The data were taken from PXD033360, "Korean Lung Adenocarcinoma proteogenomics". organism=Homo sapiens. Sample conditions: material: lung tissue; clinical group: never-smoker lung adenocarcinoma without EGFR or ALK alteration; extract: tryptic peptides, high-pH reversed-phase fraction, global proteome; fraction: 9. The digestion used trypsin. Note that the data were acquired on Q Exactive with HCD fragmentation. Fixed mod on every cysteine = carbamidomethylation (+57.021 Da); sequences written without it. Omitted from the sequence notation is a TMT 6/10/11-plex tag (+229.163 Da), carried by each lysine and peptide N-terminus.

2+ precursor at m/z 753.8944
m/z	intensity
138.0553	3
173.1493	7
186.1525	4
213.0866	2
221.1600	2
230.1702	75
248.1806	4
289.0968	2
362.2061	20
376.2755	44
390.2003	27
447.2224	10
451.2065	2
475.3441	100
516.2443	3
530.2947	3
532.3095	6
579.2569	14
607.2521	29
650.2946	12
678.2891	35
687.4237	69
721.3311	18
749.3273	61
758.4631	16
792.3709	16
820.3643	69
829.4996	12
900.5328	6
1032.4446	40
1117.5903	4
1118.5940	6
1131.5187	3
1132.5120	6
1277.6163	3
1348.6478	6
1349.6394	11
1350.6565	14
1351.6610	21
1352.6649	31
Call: CGCAAAPDVK, probability 0.99
Modified residues: only the fixed ones
Chemical formula: C57[13C]8H109N15[15N]2O19S2
Calculated mass: 1505.7736 Da
Explained intensity: 84%
Cleavages seen: 8 of 9
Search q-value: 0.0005
From protein: Tenascin (TNC, P24821)
Position in protein: 111-120
Species: Homo sapiens
Precursor neutral mass: 1505.774 Da
Fragment annotation: y1+ 376.2755; y2+ 475.3441; y4+ 687.4237; y5+ 758.4631; y6+ 829.4996; y7+ 900.5328; y9+ 1117.5903; b1+ 390.2003; b2+ 447.2224; b3+ 607.2521; b4+ 678.2891; b5+ 749.3273; b6+ 820.3643; b8+ 1032.4446; b9+ 1131.5187; a1+ 362.2061; a3+ 579.2569; a4+ 650.2946; a5+ 721.3311; a6+ 792.3709; int(PD) 213.0866; int(GCA) 289.0968; cleaved tag 230.1702